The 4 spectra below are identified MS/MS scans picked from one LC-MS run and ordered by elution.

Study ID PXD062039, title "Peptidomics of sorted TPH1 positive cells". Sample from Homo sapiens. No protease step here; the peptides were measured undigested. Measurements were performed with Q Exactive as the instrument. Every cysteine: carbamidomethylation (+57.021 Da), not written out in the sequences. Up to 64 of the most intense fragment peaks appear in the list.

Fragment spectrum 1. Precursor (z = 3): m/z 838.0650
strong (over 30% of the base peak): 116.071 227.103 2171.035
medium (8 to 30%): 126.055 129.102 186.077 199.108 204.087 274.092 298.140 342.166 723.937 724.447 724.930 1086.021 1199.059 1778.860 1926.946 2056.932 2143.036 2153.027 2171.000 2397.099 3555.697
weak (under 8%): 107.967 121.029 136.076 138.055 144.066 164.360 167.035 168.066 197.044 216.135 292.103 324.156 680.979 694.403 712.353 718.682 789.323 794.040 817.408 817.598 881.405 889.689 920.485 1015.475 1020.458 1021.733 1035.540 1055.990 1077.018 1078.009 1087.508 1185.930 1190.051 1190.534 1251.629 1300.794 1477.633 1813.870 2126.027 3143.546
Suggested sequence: EDSKEAEKSGEATDGARPQALPEP
Match probability: 90%
Close rivals: none
Precursor error: +0.3 ppm
From protein: Chromogranin-A (CHGA, P10645)
Species: Homo sapiens
Order taken from the database: E1-E7, K8-E11, T13-D14, G15-R17, P18-L21, P22-E23
Ion assignments:
y(1)	116.071
internal SK	216.135
y(2)-H2O	227.103
y(3)-H2O	324.156
y(3)	342.166
b(7)	789.323
b(17)²⁺	881.405
b(20)-H2O²⁺	1020.458
y(10)	1035.540
b(21)-H2O²⁺	1077.018
b(21)²⁺	1086.021
b(23)-H2O²⁺	1190.051
b(11)	1190.534
b(23)²⁺	1199.059
y(12)	1251.629
b(14)	1477.633
a(21)	2143.036
b(21)-H2O	2153.027
b(21)	2171.035
b(23)	2397.099

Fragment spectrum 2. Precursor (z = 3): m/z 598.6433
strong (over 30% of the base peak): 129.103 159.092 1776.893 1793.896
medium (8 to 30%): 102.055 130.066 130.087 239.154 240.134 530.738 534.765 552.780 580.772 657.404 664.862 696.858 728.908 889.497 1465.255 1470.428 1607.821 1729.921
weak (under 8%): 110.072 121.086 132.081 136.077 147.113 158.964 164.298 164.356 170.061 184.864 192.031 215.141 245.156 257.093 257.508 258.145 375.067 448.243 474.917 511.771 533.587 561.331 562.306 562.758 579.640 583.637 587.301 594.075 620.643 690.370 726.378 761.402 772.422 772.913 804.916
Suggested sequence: WSKM[Oxidation]DQLAKELTAEK
Match probability: 98%
Close rivals: none
Precursor error: +2.9 ppm
From protein: Chromogranin-A (CHGA, P10645)
Species: Homo sapiens
Order taken from the database: S2-K3, M4-L7, A8-K9, T12-E14
Ion assignments:
imm(E)	102.055
y(1)-H2O	129.103
y(2)-NH3²⁺	130.066
y(1)-NH3	130.087
y(1)	147.113
imm(W)	159.092
y(2)-H2O	258.145
y(4)	448.243
b(9)²⁺	552.780
y(5)	561.331
y(12)-CH4SO²⁺	664.862
y(6)	690.370
y(12)²⁺	696.858
y(8)	889.497
y(14)	1607.821

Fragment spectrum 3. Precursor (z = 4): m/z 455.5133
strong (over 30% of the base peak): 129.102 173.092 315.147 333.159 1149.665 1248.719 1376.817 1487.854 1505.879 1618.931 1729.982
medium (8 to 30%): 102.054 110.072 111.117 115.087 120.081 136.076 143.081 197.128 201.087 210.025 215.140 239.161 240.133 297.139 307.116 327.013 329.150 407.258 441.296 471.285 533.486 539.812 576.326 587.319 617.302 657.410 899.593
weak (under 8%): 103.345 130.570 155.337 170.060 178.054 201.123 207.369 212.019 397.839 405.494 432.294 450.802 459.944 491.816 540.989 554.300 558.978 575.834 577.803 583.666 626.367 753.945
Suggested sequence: AELEKVAHQLQALRRG
Match probability: 99%
Close rivals: none
Precursor error: +0.9 ppm
From protein: Chromogranin-A (CHGA, P10645)
Species: Homo sapiens
Order taken from the database: A1-E2, L10-G16
Ion assignments:
imm(E)	102.054
imm(H)	110.072
a(2)	173.092
b(2)	201.087
y(14)⁴⁺	405.494
y(7)²⁺	407.258
y(8)²⁺	471.285
y(9)²⁺	539.812
y(10)	1149.665
y(11)	1248.719
y(12)	1376.817
y(13)-H2O	1487.854
y(13)	1505.879
y(14)	1618.931
y(15)-H2O	1729.982

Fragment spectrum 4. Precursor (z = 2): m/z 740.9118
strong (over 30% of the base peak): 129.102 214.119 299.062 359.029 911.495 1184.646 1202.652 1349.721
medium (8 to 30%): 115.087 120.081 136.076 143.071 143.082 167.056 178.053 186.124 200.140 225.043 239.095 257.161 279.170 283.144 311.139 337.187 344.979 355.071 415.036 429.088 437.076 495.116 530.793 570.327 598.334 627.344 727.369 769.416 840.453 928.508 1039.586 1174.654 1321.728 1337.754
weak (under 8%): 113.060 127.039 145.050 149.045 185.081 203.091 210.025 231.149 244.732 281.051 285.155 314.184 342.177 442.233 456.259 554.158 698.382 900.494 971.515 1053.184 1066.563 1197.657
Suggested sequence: AAAAGKQELAKYFL
Match probability: 99%
Close rivals: none
Precursor error: +0.3 ppm
From protein: Somatostatin (SST, P61278)
Species: Homo sapiens
Order taken from the database: K6-Q7
Ion assignments:
a(2)	115.087
imm(F)	120.081
imm(Y)	136.076
b(2)	143.082
a(3)	186.124
internal AK	200.140
b(3)	214.119
a(4)	257.161
y(2)	279.170
internal YF-CO	283.144
b(4)	285.155
internal YF	311.139
a(5)	314.184
b(5)	342.177
y(3)	442.233
y(4)	570.327
b(7)	598.334
b(8)	727.369
b(9)	840.453
b(10)	911.495
b(11)	1039.586
a(12)	1174.654
b(12)-H2O	1184.646
b(12)	1202.652
y(12)-NH3	1321.728
b(13)	1349.721